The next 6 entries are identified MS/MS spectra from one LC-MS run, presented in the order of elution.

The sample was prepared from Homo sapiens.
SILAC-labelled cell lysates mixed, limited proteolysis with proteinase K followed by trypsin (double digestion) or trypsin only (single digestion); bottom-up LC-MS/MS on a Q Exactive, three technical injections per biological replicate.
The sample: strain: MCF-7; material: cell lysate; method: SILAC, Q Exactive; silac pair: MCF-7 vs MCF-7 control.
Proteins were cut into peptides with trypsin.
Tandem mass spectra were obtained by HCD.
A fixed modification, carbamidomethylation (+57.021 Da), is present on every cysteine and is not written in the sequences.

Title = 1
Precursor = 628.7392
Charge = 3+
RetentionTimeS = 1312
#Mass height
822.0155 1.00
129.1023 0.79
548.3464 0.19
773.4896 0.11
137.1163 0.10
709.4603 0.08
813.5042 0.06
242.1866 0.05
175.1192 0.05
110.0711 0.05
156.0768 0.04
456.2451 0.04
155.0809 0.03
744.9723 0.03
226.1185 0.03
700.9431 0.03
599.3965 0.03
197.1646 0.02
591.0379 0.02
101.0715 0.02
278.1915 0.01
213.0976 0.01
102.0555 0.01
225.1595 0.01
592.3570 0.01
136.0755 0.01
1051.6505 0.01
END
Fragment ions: 155.0809 is internal PG, 175.1192 is y1, 225.1595 is b2-NH3, 226.1185 is internal PGA, 242.1866 is b2, 548.3464 is y15^3, 592.3570 is internal PGAPLR, 599.3965 is y5, 700.9431 is y12-NH3^2, 709.4603 is y12^2, 744.9723 is y13^2, 773.4896 is y14^2, 813.5042 is y15-NH3^2, 822.0155 is y15^2
Interpretation: LKPGAPLRPKLNPKKAR
Probability correct: 90%
Organism: Homo sapiens; Observed mass: 1883.196 Da; Order not fixed by the main ion series: L1-K2, P6-N12, P13-A16

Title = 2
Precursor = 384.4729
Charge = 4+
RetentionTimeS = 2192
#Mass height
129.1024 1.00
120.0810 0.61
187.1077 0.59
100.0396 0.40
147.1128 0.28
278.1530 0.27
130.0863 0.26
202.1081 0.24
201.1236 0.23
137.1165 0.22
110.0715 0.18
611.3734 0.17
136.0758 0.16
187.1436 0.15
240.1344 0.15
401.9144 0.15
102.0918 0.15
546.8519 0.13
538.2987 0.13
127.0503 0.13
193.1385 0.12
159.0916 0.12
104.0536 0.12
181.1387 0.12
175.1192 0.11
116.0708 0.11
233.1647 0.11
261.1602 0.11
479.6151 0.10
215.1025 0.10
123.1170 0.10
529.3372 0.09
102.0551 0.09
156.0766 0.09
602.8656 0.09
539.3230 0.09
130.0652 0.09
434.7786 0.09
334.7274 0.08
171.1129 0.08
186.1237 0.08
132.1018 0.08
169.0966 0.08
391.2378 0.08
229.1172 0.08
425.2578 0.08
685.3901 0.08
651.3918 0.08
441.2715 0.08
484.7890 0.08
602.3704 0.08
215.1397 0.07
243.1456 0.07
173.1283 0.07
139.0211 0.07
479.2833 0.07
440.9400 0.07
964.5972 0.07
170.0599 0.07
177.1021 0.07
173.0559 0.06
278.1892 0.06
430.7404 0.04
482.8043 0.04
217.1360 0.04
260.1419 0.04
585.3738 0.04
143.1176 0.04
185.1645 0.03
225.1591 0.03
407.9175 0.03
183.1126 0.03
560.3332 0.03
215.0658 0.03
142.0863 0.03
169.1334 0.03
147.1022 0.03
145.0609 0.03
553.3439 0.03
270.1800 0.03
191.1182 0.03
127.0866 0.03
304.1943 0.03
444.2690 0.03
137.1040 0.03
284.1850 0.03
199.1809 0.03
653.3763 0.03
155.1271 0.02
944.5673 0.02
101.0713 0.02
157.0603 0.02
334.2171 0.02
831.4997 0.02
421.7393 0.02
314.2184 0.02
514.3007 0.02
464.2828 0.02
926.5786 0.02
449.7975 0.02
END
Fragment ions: 100.0396 is b1, 102.0551 is imm E, 104.0536 is imm M, 120.0810 is imm F, 129.1024 is y1-H2O, 130.0863 is y1-NH3, 147.1128 is y1, 215.0658 is b2, 260.1419 is y2-H2O, 278.1530 is y2, 314.2184 is internal KGK, 391.2378 is y3, 407.9175 is y10^3, 440.9400 is y11^3, 441.2715 is y11^3 13C, 479.2833 is y12^3, 479.6151 is y12^3 13C, 482.8043 is y8^2, 546.8519 is y9^2, 602.3704 is y10-H2O^2, 602.8656 is y10-NH3^2, 611.3734 is y10^2, 651.3918 is y5, 964.5972 is y8
Interpretation: [+42.0106]-GDVEKGKKIFIMK
Probability correct: 99%
Organism: Homo sapiens; Observed mass: 1533.862 Da; Order not fixed by the main ion series: G6-K8, I9-F10

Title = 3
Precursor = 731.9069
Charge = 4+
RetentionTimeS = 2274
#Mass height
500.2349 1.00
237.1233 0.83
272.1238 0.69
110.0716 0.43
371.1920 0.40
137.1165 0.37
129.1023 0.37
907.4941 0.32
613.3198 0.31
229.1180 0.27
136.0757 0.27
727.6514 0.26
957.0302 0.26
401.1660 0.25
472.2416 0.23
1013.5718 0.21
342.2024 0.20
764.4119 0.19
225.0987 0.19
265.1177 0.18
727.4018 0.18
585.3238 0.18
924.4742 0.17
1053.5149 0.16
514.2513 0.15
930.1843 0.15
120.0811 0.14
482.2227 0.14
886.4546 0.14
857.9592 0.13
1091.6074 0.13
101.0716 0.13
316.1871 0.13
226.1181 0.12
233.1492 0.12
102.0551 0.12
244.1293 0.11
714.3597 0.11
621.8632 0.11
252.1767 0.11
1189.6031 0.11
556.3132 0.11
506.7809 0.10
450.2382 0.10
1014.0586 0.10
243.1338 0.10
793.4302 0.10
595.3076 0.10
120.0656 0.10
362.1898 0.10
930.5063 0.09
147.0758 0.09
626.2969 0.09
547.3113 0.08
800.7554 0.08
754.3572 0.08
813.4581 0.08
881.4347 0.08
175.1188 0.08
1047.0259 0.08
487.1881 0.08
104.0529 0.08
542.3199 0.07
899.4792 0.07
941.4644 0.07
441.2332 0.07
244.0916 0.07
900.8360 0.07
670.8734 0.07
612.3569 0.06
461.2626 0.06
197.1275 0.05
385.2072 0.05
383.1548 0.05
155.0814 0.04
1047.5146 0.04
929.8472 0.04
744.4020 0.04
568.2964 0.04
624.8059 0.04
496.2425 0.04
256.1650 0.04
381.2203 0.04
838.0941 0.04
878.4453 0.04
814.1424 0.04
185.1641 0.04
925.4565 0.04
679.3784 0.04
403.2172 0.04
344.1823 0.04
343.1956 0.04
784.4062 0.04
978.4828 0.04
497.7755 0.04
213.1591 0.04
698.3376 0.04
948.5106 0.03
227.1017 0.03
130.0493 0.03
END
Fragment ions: 102.0551 is imm E, 110.0716 is imm H, 120.0811 is imm F, 175.1188 is y1, 225.0987 is b2, 441.2332 is b8-H2O^2, 450.2382 is b8^2, 487.1881 is b4, 497.7755 is b9-H2O^2, 506.7809 is b9^2, 547.3113 is b10-H2O^2, 556.3132 is b10^2, 612.3569 is y5-H2O, 613.3198 is y5-NH3, 621.8632 is y10^2, 670.8734 is y11-NH3^2, 679.3784 is y11^2, 727.4018 is prec-H2O^4, 727.6514 is prec-NH3^4, 793.4302 is y13^2, 857.9592 is y14^2, 899.4792 is b8, 900.8360 is y23^3, 907.4941 is y15^2, 929.8472 is y24^3, 948.5106 is y16-NH3^2, 957.0302 is y16^2, 1013.5718 is y17^2, 1091.6074 is y19^2
Interpretation: HSFDKKGVIVVEVEDREKKAVNLER
Probability correct: 99%
Organism: Homo sapiens; Observed mass: 2923.598 Da; Order not fixed by the main ion series: F3-D4, G7-V8, V13-E14, R16-E24

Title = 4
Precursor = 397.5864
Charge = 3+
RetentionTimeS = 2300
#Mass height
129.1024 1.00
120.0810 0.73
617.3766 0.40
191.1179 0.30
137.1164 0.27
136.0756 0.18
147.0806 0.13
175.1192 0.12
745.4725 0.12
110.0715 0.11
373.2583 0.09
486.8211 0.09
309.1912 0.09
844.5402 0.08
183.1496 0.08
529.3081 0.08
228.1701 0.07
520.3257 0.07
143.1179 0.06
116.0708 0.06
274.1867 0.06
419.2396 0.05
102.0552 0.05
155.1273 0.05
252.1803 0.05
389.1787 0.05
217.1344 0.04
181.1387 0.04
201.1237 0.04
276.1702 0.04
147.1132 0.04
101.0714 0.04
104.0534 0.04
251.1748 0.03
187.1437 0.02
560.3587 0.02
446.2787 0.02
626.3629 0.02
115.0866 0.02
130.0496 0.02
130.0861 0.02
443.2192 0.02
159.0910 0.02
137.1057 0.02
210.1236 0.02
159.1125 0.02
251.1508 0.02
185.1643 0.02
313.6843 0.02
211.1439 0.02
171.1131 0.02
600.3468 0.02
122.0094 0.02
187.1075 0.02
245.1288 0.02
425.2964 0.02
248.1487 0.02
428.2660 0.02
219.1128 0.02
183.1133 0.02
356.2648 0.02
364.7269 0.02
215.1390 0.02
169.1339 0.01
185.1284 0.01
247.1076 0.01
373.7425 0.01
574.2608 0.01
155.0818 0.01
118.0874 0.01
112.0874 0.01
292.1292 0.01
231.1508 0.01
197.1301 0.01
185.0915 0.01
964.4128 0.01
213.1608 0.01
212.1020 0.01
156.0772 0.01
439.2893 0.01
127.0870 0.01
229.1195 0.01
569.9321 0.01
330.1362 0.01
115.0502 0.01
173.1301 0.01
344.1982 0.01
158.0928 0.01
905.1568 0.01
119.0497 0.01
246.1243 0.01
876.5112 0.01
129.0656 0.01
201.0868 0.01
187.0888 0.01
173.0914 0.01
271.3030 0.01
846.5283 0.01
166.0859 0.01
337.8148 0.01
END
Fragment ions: 112.0874 is imm R-NH3, 120.0810 is imm F, 158.0928 is y1-NH3, 175.1192 is y1, 191.1179 is a2, 219.1128 is b2, 274.1867 is y2, 309.1912 is y5^2, 344.1982 is internal PFV, 356.2648 is internal KVK, 364.7269 is y6-NH3^2, 373.2583 is y3, 428.2660 is b4-H2O, 446.2787 is b4, 486.8211 is y8^2, 520.3257 is y4, 560.3587 is y9^2, 600.3468 is y5-NH3, 617.3766 is y5, 745.4725 is y6, 844.5402 is y7
Interpretation: AFKVKPFVVR
Probability correct: 99%
Organism: Homo sapiens; Observed mass: 1189.737 Da; Order not fixed by the main ion series: none

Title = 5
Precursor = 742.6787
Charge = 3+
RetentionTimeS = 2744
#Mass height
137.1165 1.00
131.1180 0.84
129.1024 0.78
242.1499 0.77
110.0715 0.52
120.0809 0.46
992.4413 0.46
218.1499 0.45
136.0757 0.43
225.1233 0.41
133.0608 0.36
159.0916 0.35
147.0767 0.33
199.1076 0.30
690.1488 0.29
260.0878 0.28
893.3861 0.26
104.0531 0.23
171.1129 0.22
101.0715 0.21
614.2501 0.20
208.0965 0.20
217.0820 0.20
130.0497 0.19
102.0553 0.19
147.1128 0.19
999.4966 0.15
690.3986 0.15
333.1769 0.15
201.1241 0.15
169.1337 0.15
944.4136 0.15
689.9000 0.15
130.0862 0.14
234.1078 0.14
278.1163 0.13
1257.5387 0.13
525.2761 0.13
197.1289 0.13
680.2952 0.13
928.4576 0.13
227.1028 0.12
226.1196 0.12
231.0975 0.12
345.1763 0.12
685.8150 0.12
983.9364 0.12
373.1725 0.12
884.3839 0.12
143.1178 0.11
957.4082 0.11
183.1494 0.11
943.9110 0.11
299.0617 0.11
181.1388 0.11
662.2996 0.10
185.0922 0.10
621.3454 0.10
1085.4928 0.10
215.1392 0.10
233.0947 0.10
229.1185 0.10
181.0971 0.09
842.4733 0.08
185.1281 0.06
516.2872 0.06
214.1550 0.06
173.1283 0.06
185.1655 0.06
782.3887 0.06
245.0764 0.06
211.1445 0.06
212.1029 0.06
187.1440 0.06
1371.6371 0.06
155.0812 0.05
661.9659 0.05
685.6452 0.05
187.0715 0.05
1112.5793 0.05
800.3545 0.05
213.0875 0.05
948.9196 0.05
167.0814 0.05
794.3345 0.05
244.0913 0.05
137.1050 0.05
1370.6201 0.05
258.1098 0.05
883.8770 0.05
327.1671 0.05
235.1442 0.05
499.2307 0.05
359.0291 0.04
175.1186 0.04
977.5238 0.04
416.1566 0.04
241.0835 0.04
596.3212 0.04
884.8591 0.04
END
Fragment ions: 101.0715 is imm Q, 102.0553 is imm E, 104.0531 is imm M, 129.1024 is y1-H2O, 130.0862 is y1-NH3, 136.0757 is imm Y, 147.1128 is y1, 159.0916 is imm W, 201.1241 is y2-NH3, 214.1550 is a2, 218.1499 is y2, 225.1233 is b2-NH3, 242.1499 is b2, 327.1671 is internal QPT, 333.1769 is y3, 416.1566 is internal WND, 499.2307 is internal PTWN, 661.9659 is y17^3, 662.2996 is y17^3 13C, 680.2952 is y6, 685.8150 is y12^2, 794.3345 is y7, 800.3545 is y14^2, 884.3839 is y15-H2O^2, 893.3861 is y15^2, 943.9110 is y16^2, 944.4136 is y16^2 13C, 957.4082 is y8, 983.9364 is y17-NH3^2, 992.4413 is y17^2, 1085.4928 is y9, 1257.5387 is y11, 1370.6201 is y12
Interpretation: LQPTWNDLGDKYNSMEDAK with an M+1 precursor
Probability correct: 90%
Organism: Homo sapiens; Observed mass: 2225.014 Da (M+1 peak); Order not fixed by the main ion series: L1-Q2, N6-D7, G9-D10, S14-E16

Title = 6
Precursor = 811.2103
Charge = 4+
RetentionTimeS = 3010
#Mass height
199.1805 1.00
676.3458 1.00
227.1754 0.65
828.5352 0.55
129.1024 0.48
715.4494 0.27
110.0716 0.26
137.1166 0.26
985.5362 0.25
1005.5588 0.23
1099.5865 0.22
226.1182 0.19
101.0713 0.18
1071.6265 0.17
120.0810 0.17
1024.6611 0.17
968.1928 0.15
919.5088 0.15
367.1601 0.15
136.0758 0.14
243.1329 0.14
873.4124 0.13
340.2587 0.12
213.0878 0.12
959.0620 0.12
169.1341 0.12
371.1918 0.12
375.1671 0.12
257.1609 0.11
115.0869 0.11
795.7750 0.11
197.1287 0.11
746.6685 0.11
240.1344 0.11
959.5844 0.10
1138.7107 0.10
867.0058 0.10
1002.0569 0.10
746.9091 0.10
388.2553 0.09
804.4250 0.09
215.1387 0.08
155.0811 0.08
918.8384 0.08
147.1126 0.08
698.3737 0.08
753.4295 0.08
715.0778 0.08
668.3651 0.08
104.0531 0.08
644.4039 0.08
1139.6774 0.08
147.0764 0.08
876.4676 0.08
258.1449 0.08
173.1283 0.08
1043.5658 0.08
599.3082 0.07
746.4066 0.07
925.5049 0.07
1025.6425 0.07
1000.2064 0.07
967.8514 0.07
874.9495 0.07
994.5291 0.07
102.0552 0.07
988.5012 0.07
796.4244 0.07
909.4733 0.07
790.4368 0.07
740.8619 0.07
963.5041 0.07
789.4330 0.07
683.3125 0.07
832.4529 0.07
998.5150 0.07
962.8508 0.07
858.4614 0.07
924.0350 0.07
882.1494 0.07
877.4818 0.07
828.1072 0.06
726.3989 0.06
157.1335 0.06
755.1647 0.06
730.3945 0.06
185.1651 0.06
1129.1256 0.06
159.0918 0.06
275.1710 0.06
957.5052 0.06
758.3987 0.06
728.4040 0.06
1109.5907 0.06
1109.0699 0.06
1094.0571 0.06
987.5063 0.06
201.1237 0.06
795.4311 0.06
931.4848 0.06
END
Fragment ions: 101.0713 is imm Q, 102.0552 is imm E, 104.0531 is imm M, 110.0716 is imm H, 129.1024 is y1-H2O, 147.1126 is y1, 199.1805 is a2, 227.1754 is b2, 257.1609 is y2-H2O, 258.1449 is y2-NH3, 275.1710 is y2, 340.2587 is b3, 371.1918 is internal LEQ, 388.2553 is y3, 644.4039 is y5, 698.3737 is b12^2, 715.4494 is y6, 728.4040 is b6, 746.4066 is b13-NH3^2, 746.9091 is b13-NH3^2 13C, 789.4330 is b14-H2O^2, 828.5352 is y7, 867.0058 is y15^2, 882.1494 is y23^3, 931.4848 is b16^2, 959.0620 is y17^2, 967.8514 is y25^3, 968.1928 is y25^3 13C, 1005.5588 is y26^3, 1024.6611 is y9, 1043.5658 is b18-NH3^2, 1071.6265 is y19^2, 1099.5865 is b9, 1109.0699 is b19^2, 1129.1256 is y20^2, 1138.7107 is y10
Interpretation: LILEQMQKDPQALSEHLKNPVIAQKIQK with an M+1 precursor
Probability correct: 90%
Organism: Homo sapiens; Observed mass: 3240.812 Da (M+1 peak); Order not fixed by the main ion series: E4-Q5, Q7-K8, P10-Q11, S14-H16, L17-K18, P20-V21, Q24-K25